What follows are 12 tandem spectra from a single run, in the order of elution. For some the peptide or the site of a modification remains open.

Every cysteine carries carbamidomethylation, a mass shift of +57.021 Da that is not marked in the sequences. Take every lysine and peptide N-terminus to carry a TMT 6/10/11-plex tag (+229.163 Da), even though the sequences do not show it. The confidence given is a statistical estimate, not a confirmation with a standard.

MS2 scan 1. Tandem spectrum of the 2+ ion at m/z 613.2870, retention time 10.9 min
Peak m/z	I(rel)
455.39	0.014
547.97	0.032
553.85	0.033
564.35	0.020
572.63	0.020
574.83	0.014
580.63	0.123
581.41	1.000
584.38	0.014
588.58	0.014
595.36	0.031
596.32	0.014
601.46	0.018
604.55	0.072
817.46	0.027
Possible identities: {"NQESESM[+15.9949]R": "highly likely, 90%"}
Source protein: Pre-mRNA cleavage complex 2 protein Pcf11 (PCF11, O94913)
Order taken from the database: N1-E5, S6-R8
Marked peaks: 817.46 (b5)

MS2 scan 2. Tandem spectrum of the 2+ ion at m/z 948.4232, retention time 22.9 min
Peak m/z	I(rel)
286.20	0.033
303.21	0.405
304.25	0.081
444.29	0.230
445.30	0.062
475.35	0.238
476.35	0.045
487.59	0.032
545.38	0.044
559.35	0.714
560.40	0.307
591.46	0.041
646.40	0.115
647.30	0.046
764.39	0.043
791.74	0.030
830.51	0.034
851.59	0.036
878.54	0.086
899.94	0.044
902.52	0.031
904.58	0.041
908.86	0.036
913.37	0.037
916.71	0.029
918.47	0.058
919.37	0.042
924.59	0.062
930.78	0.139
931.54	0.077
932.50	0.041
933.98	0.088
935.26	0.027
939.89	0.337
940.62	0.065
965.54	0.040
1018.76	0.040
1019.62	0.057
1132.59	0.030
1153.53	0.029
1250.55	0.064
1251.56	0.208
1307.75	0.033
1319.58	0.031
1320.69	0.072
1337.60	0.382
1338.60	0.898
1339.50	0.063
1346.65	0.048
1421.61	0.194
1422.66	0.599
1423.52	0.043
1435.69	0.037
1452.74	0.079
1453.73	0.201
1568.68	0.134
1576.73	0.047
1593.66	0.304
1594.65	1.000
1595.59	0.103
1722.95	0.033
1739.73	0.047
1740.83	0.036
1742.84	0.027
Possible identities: {"VDDSPSTSGGSSDGDQR": "almost certain, 99%"}
Source protein: Ubiquitin-conjugating enzyme E2 E2 (UBE2E2, Q96LR5)
Order taken from the database: V1-D2, S11-D13, G14-D15, Q16-R17
Marked peaks: 559.35 (b3), 303.21 (y2), 1337.60 (y14), 939.89 (precursor-H2O 2+), 560.40 (b3 13C), 1593.66 (b15), 475.35 (y4), 444.29 (b2), 1421.61 (b13), 646.40 (b4), 878.54 (y9), 1452.74 (y15), 931.54 (b7), 1250.55 (y13), 445.30 (b2 13C), 1576.73 (b15-NH3), 647.30 (b4 13C), 476.35 (y4 13C), 764.39 (y7), 932.50 (b7 13C), 965.54 (y10), 913.37 (b7-H2O), 1435.69 (y15-NH3), 830.51 (b6), 286.20 (y2-NH3), 1319.58 (y14-H2O), 1132.59 (b10), 1153.53 (y12)

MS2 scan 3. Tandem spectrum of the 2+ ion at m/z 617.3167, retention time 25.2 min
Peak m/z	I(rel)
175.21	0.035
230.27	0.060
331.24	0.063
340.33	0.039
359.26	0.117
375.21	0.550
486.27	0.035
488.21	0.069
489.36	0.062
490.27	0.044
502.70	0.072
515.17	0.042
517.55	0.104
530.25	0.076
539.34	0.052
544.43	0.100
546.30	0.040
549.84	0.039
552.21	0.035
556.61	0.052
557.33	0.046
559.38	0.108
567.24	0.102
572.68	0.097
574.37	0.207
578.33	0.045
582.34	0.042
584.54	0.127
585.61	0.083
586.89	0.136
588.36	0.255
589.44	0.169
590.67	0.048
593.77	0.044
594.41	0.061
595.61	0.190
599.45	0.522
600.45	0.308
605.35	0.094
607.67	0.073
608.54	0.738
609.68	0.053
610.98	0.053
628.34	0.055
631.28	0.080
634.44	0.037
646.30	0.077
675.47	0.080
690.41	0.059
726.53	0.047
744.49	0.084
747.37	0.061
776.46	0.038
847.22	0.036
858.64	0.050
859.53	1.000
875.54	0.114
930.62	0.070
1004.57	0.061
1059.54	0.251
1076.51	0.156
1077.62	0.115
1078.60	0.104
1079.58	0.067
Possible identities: {"EQGSLDAER": "almost certain, 99%"}
Source protein: LIM domain-containing protein ajuba (AJUBA, Q96IF1)
Order taken from the database: none
Marked peaks: 859.53 (b6), 608.54 (precursor-H2O 2+), 375.21 (y3), 1059.54 (b8), 359.26 (b1), 875.54 (y8), 544.43 (b3), 744.49 (b5), 631.28 (b4), 930.62 (b7), 331.24 (a1), 747.37 (y7), 690.41 (y6), 726.53 (b5-H2O), 175.21 (y1)

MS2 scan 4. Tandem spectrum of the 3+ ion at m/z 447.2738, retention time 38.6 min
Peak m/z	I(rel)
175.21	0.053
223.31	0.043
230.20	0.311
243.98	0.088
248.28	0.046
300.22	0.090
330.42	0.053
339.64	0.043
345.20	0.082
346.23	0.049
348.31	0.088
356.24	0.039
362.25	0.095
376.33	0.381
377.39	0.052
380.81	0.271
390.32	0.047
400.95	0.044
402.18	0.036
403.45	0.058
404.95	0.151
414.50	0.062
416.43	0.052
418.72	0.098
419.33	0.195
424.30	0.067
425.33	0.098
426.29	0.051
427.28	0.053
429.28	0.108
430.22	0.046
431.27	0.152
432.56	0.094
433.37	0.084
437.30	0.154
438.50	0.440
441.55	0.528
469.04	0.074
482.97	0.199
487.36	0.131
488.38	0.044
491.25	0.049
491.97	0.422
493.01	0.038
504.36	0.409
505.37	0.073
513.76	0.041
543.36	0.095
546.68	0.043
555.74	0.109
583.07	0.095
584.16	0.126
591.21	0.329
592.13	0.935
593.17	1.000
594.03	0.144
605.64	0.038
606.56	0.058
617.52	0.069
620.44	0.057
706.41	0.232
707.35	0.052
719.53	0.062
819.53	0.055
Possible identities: {"RSSYLQK": "almost certain, 98%"}
Source protein: Transcription termination factor 4, mitochondrial (MTERF4, Q7Z6M4)
Order taken from the database: R1-Y4
Marked peaks: 441.55 (precursor-H2O 3+), 504.36 (y2), 376.33 (y1), 482.97 (b6 2+), 487.36 (y2-NH3), 425.33 (y5-H2O 2+), 418.72 (b5 2+), 543.36 (b3-NH3), 362.25 (b4 2+), 505.37 (y2 13C), 617.52 (y3), 377.39 (y1 13C), 488.38 (y2-NH3 13C)

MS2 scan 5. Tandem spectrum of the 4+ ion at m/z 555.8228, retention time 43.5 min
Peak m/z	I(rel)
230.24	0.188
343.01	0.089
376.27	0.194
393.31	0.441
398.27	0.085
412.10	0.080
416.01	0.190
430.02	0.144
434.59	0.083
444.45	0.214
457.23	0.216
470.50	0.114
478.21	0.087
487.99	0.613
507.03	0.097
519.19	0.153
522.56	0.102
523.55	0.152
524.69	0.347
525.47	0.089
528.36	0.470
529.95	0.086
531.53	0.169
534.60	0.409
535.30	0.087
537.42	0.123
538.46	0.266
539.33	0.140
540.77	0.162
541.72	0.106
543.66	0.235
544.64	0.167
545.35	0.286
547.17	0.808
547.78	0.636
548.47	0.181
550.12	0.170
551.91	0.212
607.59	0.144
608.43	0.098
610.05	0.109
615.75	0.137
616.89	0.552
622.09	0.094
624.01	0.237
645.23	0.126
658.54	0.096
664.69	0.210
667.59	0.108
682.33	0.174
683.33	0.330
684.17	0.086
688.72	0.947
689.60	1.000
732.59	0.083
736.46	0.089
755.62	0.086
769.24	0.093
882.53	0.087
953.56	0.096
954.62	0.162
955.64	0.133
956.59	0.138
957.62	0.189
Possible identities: {"RQGISSMQESGPKK": "highly likely, 95%"}
Source protein: Transcription initiation factor IIE subunit beta (GTF2E2, P29084)
Order taken from the database: R1-I4, M7-E9, G11-K13
Marked peaks: 487.99 (y5 2+), 624.01 (b9 2+), 376.27 (y1), 957.62 (y5-NH3), 430.02 (b6 2+), 956.59 (y5-H2O), 667.59 (b10 2+), 769.24 (y10 2+), 343.01 (b4 2+)

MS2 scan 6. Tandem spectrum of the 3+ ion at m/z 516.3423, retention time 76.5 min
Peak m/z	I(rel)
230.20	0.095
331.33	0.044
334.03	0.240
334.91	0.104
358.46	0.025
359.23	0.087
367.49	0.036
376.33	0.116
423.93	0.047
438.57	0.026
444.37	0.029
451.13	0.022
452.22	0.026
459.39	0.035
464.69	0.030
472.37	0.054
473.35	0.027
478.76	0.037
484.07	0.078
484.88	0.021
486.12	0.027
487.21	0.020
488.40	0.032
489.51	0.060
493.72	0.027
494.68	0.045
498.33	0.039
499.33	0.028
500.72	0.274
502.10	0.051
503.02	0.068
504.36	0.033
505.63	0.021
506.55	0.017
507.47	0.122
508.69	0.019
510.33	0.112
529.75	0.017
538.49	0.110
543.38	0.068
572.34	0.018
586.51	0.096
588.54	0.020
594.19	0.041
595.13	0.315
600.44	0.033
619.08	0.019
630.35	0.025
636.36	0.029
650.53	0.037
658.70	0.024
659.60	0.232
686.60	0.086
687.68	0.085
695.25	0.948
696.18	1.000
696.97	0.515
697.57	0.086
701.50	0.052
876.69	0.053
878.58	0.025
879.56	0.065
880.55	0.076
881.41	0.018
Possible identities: {"TLQELKK": "about even, 55%", "QTLEIKK": "less likely, 20%", "TQLLKEK": "less likely, 5%"}
Marked peaks (first sequence): 376.33 (y1), 510.33 (precursor-H2O 3+), 586.51 (b6 2+), 359.23 (y1-NH3), 701.50 (b4), 331.33 (b1), 488.40 (y4 2+), 444.37 (b2), 572.34 (b3)

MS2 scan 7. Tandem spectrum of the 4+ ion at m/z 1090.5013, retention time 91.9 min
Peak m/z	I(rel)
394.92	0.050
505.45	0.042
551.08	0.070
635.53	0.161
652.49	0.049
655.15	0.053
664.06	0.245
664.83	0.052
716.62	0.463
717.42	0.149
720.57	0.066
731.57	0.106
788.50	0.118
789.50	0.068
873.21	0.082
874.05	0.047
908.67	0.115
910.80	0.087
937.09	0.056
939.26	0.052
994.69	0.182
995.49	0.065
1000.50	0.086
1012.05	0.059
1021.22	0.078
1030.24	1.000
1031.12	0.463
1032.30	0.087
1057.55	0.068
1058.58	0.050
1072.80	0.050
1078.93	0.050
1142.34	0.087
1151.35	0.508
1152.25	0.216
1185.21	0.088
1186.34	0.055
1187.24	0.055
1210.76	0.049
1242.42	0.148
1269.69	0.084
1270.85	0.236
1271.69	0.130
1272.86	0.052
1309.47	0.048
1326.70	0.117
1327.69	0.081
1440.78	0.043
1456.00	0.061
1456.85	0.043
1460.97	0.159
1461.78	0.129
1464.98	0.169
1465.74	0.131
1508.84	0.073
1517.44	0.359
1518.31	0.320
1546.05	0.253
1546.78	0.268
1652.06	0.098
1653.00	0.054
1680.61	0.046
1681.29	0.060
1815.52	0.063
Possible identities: {"EELRGGGGDMAEPSEAGDAPPDDGPPGELGPDGPDGPEEK": "highly likely, 90%"}
Source protein: U1 small nuclear ribonucleoprotein 70 kDa (SNRNP70, P08621)
Order taken from the database: E1-D9, M10-E12, P13-E15, P21-D23, P25-E28, P31-D32, P34-D35, P37-E38, E39-K40
Marked peaks: 1030.24 (b19 2+), 1151.35 (y21 2+), 716.62 (b12 2+), 1517.44 (b29 2+), 1546.05 (b30 2+), 664.06 (y11 2+), 1270.85 (b24 2+), 994.69 (b18 2+), 1464.98 (y28 2+), 635.53 (y10 2+), 1460.97 (b28 2+), 1242.42 (b23 2+), 788.50 (y5), 1326.70 (y11), 908.67 (b16 2+), 731.57 (y4), 1652.06 (b32 2+), 1142.34 (y21-H2O 2+), 910.80 (y16 2+), 1000.50 (y7), 1269.69 (y10), 873.21 (b15 2+), 1327.69 (y11 13C), 551.08 (b9 2+), 789.50 (y5 13C), 1057.55 (y8), 720.57 (y12 2+), 937.09 (b17 2+), 939.26 (y17 2+), 394.92 (y5 2+), 1058.58 (y8 13C), 1078.93 (b20 2+), 1680.61 (b33 2+), 505.45 (y2)

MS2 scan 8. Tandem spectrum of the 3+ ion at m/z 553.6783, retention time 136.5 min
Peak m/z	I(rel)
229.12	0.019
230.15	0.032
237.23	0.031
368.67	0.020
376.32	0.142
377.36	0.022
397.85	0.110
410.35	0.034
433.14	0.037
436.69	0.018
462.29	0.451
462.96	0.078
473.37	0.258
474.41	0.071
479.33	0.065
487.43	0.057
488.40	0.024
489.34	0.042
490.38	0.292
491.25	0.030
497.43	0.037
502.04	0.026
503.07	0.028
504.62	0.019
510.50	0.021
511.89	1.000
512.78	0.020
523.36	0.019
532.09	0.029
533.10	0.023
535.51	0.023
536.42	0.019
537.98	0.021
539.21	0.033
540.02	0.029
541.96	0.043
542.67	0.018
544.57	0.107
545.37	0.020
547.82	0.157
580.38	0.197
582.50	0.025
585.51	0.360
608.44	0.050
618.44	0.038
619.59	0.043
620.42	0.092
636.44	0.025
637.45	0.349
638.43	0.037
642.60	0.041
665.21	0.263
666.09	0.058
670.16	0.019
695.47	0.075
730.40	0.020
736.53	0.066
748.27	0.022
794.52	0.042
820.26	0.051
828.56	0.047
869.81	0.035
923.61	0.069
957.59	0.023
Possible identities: {"AAPLIVEVFNK": "almost certain, 99%"}
Source protein: Zinc finger protein 592 (ZNF592, Q92610)
Order taken from the database: A1-L4
Marked peaks: 511.89 (b8 2+), 462.29 (b7 2+), 585.51 (b9 2+), 637.45 (y3), 490.38 (y2), 473.37 (y2-NH3), 547.82 (precursor-H2O 3+), 376.32 (y1), 397.85 (b6 2+), 620.42 (y3-NH3), 695.47 (b5), 474.41 (y2-NH3 13C), 923.61 (b7), 736.53 (y4), 794.52 (b6), 638.43 (y3 13C), 491.25 (y2 13C), 582.50 (b4), 377.36 (y1 13C)

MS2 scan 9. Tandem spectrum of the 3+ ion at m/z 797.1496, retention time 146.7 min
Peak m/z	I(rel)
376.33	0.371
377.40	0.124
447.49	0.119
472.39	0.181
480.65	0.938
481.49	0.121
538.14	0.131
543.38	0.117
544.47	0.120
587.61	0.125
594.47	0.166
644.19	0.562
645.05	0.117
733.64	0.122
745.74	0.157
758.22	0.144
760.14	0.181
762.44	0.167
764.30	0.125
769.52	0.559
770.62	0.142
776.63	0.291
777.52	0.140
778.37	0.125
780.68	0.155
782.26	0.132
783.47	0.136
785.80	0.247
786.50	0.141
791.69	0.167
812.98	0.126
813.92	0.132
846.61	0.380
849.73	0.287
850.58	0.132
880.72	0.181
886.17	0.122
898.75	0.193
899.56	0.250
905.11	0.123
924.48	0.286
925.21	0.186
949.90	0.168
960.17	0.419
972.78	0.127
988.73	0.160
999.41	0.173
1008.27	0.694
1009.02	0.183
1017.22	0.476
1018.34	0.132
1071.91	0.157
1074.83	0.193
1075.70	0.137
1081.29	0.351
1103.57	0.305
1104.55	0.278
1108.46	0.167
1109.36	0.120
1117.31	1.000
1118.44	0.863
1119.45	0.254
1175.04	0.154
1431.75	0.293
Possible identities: {"ELASMNLDIVDLLKK": "almost certain, 99%"}
Source protein: Rho-related BTB domain-containing protein 3 (RHOBTB3, O94955)
Order taken from the database: E1-L2, M5-N6, I9-V10
Marked peaks: 480.65 (y4 2+), 644.19 (y7 2+), 846.61 (y3), 376.33 (y1), 1103.57 (b8), 924.48 (y12 2+), 1074.83 (y5), 472.39 (b2), 880.72 (y11 2+), 988.73 (b7), 758.22 (y9 2+), 1075.70 (y5 13C), 587.61 (y6 2+ or y11 3+), 377.40 (y1 13C), 733.64 (y2), 543.38 (b3)

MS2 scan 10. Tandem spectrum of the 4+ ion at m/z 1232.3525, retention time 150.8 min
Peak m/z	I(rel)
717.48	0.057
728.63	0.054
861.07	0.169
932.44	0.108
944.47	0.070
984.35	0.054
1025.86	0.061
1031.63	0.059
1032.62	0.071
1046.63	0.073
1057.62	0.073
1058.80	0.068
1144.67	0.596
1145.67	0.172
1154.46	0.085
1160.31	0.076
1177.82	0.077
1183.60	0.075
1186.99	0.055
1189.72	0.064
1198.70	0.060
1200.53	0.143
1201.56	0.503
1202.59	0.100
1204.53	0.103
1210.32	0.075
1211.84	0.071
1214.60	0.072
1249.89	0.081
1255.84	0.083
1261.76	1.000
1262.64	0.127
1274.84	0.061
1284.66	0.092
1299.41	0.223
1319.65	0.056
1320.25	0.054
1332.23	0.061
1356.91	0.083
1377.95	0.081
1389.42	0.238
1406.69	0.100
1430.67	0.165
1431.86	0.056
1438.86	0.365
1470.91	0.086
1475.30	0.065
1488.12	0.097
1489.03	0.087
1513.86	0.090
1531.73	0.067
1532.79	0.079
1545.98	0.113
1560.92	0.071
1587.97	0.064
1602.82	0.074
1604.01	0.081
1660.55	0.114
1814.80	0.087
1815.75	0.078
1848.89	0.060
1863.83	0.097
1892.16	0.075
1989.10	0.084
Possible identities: {"EESLEDVLGPPPDNDDVVNDFDIEDEVVEVENREENLLK": "highly likely, 90%"}
Source protein: Ubiquitin-like domain-containing CTD phosphatase 1 (UBLCP1, Q8WVY7)
Order taken from the database: E1-D6, P11-D13, N14-D15, F21-I23, E24-K39
Marked peaks: 1261.76 (y31 3+), 1144.67 (b8), 1201.56 (b9), 1438.86 (y22 2+), 1389.42 (y21 2+), 1299.41 (y32 3+), 1145.67 (b8 13C), 1660.55 (y26 2+), 1545.98 (y24 2+), 932.44 (b6), 1202.59 (b9 13C), 1488.12 (y23 2+), 1863.83 (y30 2+), 1814.80 (y29 2+), 1989.10 (y33-H2O 2+), 1377.95 (b23 2+), 1183.60 (b9-H2O), 1210.32 (y29 3+), 1892.16 (y31 2+), 1274.84 (y19 2+), 1332.23 (y20 2+), 1031.63 (b7)

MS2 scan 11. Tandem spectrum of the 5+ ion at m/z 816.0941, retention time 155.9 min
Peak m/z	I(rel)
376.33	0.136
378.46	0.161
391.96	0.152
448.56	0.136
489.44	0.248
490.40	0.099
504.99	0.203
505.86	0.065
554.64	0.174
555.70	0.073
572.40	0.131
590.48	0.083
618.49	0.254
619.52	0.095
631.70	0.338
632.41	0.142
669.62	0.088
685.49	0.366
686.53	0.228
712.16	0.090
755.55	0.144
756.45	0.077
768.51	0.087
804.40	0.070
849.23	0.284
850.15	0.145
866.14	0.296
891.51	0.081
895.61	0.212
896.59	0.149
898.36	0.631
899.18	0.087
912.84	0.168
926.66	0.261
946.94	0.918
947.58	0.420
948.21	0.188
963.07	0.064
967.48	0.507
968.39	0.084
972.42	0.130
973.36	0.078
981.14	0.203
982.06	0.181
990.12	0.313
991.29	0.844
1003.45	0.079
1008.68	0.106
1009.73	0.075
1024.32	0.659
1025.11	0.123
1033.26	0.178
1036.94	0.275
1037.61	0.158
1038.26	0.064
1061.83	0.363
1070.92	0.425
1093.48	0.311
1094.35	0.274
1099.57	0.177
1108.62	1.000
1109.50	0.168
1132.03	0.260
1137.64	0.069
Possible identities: {"TLAGLPLLVAYKEDEIPVLKDELIHELK": "almost certain, 99%"}
Source protein: Eukaryotic translation initiation factor 5B (EIF5B, O60841)
Order taken from the database: T1-G4, P6-L7, V9-Y11, K12-D14, V18-I24
Marked peaks: 898.36 (y11 2+), 685.49 (b5), 1093.48 (b16 2+), 1036.94 (b15 2+), 618.49 (y3), 489.44 (y2), 895.61 (b7), 912.84 (y17 3+), 378.46 (y4 2+), 896.59 (b7 13C), 755.55 (y4), 376.33 (y1), 572.40 (b4), 972.42 (b14 2+), 1008.68 (b8), 490.40 (y2 13C), 619.52 (y3 13C), 1003.45 (y13 2+), 756.45 (y4 13C), 1009.73 (b8 13C), 963.07 (b14-H2O 2+)

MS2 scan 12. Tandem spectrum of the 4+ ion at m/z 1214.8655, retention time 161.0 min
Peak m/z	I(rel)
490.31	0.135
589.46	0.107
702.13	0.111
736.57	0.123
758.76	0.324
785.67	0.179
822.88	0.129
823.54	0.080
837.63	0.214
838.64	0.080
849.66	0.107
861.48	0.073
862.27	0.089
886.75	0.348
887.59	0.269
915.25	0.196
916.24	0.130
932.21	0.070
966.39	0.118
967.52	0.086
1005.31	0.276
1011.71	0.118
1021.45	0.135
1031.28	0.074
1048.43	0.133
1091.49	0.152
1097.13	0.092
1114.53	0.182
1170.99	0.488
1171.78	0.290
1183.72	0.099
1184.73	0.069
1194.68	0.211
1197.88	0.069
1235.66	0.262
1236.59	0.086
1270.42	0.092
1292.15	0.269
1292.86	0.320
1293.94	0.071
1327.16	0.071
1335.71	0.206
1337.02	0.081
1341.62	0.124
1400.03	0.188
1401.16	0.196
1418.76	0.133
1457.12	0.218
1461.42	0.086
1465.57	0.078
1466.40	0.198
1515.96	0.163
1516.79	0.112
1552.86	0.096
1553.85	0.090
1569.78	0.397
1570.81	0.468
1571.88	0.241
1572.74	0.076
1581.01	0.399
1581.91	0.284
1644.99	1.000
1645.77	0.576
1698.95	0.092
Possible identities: {"AMEELKEIIQQGPDWLELSEMTEQPDYDLETFVNK": "almost certain, 99%"}
Source protein: Kinesin-like protein KIF2C (KIF2C, Q99661)
Order taken from the database: A1-I8, D14-L16, E17-L18, E20-M21, T22-E23, P25-L29, N34-K35
Marked peaks: 1170.99 (b16 2+), 1569.78 (y11), 886.75 (b11 2+), 758.76 (b9 2+), 1292.15 (b18 2+), 837.63 (y5), 1194.68 (y8 or y18 2+), 1335.71 (b19 2+), 1466.40 (y22 2+), 915.25 (b12 2+), 785.67 (y11 2+), 1515.96 (b9 or b22 2+), 490.31 (y2), 822.88 (b10 2+), 736.57 (y4), 966.39 (y6), 702.13 (b8 2+), 849.66 (y12 2+), 589.46 (y3), 1552.86 (y11-NH3), 1553.85 (y11-NH3 13C), 967.52 (y6 13C), 838.64 (y5 13C), 1465.57 (b21 2+)

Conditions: organism=Homo sapiens. The digestion used trypsin. Acquired on Orbitrap Fusion Lumos with CID. Low-resolution MS/MS; allow 0.5 m/z on fragment masses.